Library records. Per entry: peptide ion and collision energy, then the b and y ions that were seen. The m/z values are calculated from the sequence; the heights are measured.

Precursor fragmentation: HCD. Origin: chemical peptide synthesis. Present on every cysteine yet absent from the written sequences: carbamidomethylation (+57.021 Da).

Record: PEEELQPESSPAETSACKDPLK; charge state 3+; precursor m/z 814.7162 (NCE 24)
1126.490: 5 <b10>, 1108.523: 19 <y20(2+)>, 1043.449: 9 <b19(2+)>, 979.480: 12 <y18(2+)>, 922.938: 15 <y17(2+)>, 858.909: 100 <y16(2+)>,
745.861: 8 <y14(2+)>, 726.330: 39 <b6>, 658.829: 8 <y12(2+)>, 598.272: 17 <b5>, 485.188: 13 <b4>, 357.250: 22 <y3>,
356.145: 13 <b3>, 227.103: 13 <b2>, 147.113: 4 <y1>

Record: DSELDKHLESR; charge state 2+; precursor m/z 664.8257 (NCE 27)
1154.532: 4 <b10>, 1067.500: 37 <b9>, 997.543: 20 <y8>, 938.458: 13 <b8>, 884.458: 54 <y7>, 825.374: 3 <b7>,
769.432: 39 <y6>, 688.315: 4 <b6>, 641.337: 100 <y5>, 607.312: 100 <y10(2+)>, 563.796: 25 <y9(2+)>, 560.220: 18 <b5>,
504.278: 37 <y4>, 499.275: 48 <y8(2+)>, 445.193: 17 <b4>, 442.733: 12 <y7(2+)>, 391.194: 21 <y3>, 385.219: 16 <y6(2+)>,
332.109: 48 <b3>, 262.151: 72 <y2>, 203.066: 9 <b2>, 175.119: 11 <y1>

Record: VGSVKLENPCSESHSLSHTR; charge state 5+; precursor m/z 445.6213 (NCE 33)
1140.539: 5 <y10>, 1053.507: 6 <y9>, 924.465: 14 <y8>, 906.433: 4 <b17(2+)>, 837.433: 15 <y7>, 827.462: 4 <b8>,
713.419: 6 <b7>, 700.374: 72 <y6>, 699.315: 67 <y12(2+)>, 650.789: 79 <y11(2+)>, 613.342: 39 <y5>, 570.773: 93 <y10(2+)>,
527.257: 11 <y9(2+)>, 500.258: 55 <y4>, 466.546: 100 <y12(3+)>, 462.736: 34 <y8(2+)>, 434.195: 3 <y11(3+)>, 419.220: 31 <y7(2+)>,
414.235: 7 <b8(2+)>, 413.226: 23 <y3>, 350.690: 8 <y6(2+)>, 308.826: 4 <y8(3+)>, 279.816: 4 <y7(3+)>, 276.167: 17 <y2>,
244.129: 9 <b3>, 207.116: 5 <y3(2+)>, 175.119: 23 <y1>, 157.097: 21 <b2>

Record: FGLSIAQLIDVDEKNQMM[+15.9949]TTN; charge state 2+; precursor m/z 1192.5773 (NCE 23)
1667.761: 34 <y14>, 1554.677: 34 <y13>, 1441.593: 48 <y12>, 1227.498: 100 <y10>, 1119.043: 31 <y20(2+)>, 1058.588: 57 <b10>,
1025.503: 33 <b18(2+)>, 943.561: 51 <b9>, 830.477: 80 <b8>, 717.393: 67 <b7>, 613.232: 35 <y5>, 518.297: 46 <b5>,
482.192: 59 <y4>, 335.156: 35 <y3>, 234.108: 27 <y2>

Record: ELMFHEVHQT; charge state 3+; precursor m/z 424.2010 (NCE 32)
613.294: 36 <y5>, 514.735: 32 <y8(2+)>, 484.251: 20 <y4>, 449.214: 64 <y7(2+)>, 394.176: 13 <b6(2+)>, 385.183: 39 <y3>,
375.680: 100 <y6(2+)>, 248.124: 28 <y2>, 120.066: 22 <y1>

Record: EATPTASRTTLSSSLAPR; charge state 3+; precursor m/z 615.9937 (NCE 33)
1032.568: 3 <y10>, 858.966: 2 <y17(2+)>, 830.473: 5 <y8>, 823.447: 13 <y16(2+)>, 772.923: 100 <y15(2+)>, 724.397: 48 <y14(2+)>,
717.389: 18 <y7>, 673.873: 26 <y13(2+)>, 638.354: 13 <y12(2+)>, 630.357: 12 <y6>, 594.838: 1 <y11(2+)>, 543.325: 10 <y5>,
456.293: 8 <y4>, 343.209: 7 <y3>, 302.135: 3 <b3>, 272.172: 6 <y2>, 201.087: 14 <b2>, 175.119: 7 <y1>

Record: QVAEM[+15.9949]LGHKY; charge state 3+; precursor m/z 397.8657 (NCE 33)
893.419: 4 <y7>, 764.376: 25 <y6>, 617.341: 40 <y5>, 505.758: 6 <b9(2+)>, 504.257: 71 <y4>, 482.731: 26 <y8(2+)>,
447.235: 43 <y3>, 428.214: 9 <b4>, 382.692: 21 <y6(2+)>, 310.176: 100 <y2>, 309.174: 14 <y5(2+)>, 252.632: 11 <y4(2+)>,
228.134: 5 <b2>, 224.121: 16 <y3(2+)>, 182.081: 54 <y1>

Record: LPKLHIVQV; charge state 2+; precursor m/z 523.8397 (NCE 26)
933.588: 26 <y8>, 929.593: 6 <b8>, 836.535: 21 <y7>, 801.535: 77 <b7>, 708.440: 6 <y6>, 702.466: 30 <b6>,
595.356: 6 <y5>, 589.382: 20 <b5>, 467.298: 88 <y8(2+)>, 465.300: 100 <b8(2+)>, 458.297: 9 <y4>, 452.323: 5 <b4>,
418.771: 9 <y7(2+)>, 401.271: 16 <b7(2+)>, 351.737: 4 <b6(2+)>, 345.213: 12 <y3>, 339.239: 4 <b3>, 295.195: 1 <b5(2+)>,
246.145: 44 <y2>, 211.144: 9 <b2>, 118.086: 7 <y1>

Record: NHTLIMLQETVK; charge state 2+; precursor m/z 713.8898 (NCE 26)
1181.598: 4 <b10>, 1175.670: 79 <y10>, 1080.551: 3 <b9>, 1074.623: 47 <y9>, 961.539: 38 <y8>, 951.508: 4 <b8>,
848.455: 35 <y7>, 823.449: 5 <b7>, 717.414: 12 <y6>, 710.365: 8 <b6>, 656.868: 22 <y11(2+)>, 604.330: 7 <y5>,
591.303: 3 <b10(2+)>, 579.325: 15 <b5>, 540.779: 2 <b9(2+)>, 476.271: 7 <y4>, 466.241: 14 <b4>, 353.157: 23 <b3>,
347.229: 7 <y3>, 252.109: 100 <b2>, 246.181: 5 <y2>, 147.113: 9 <y1>

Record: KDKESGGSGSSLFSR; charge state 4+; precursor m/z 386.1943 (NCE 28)
1020.459: 1 <b11>, 933.427: 2 <b10>, 846.395: 2 <b9>, 789.374: 2 <b8>, 702.342: 1 <b7>, 645.320: 1 <b6>,
609.336: 3 <y5>, 588.299: 2 <b5>, 567.275: 1 <b12(2+)>, 522.303: 12 <y4>, 510.733: 10 <b11(2+)>, 501.267: 1 <b4>,
467.217: 5 <b10(2+)>, 423.701: 4 <b9(2+)>, 409.219: 100 <y3>, 395.190: 1 <b8(2+)>, 372.224: 1 <b3>, 351.674: 1 <b7(2+)>,
262.151: 28 <y2>, 261.655: 3 <y4(2+)>, 244.129: 2 <b2>, 205.113: 8 <y3(2+)>, 175.119: 16 <y1>